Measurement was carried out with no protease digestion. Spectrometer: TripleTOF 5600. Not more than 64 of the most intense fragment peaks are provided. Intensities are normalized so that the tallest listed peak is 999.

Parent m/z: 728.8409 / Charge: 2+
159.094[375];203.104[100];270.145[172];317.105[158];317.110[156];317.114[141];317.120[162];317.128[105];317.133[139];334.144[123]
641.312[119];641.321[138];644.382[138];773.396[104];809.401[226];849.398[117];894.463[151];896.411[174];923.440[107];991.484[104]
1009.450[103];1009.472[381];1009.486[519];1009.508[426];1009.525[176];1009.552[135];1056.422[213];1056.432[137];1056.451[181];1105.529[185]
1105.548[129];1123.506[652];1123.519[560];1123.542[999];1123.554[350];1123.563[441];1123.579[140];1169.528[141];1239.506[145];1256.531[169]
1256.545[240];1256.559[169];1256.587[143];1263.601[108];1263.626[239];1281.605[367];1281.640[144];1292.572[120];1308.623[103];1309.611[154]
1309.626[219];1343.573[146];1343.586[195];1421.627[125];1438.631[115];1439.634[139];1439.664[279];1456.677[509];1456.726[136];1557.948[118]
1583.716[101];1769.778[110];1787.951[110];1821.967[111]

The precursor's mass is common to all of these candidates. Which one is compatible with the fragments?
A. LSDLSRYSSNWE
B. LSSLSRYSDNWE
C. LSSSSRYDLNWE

Answer: B (LSSLSRYSDNWE).

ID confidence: 99%
Matched peaks: y2 334.144; y8 1056.432; y9 1169.528; y10 1256.559; y11 1343.586; b6 644.382; b8 894.463; b9 1009.486; b10 1123.542; b11 1309.611; y10-NH3 1239.506; b3-H2O 270.145; b9-H2O 991.484; b10-H2O 1105.529; b11-NH3 1292.572; prec 1456.677; int. SDN 317.110; imm. W 159.094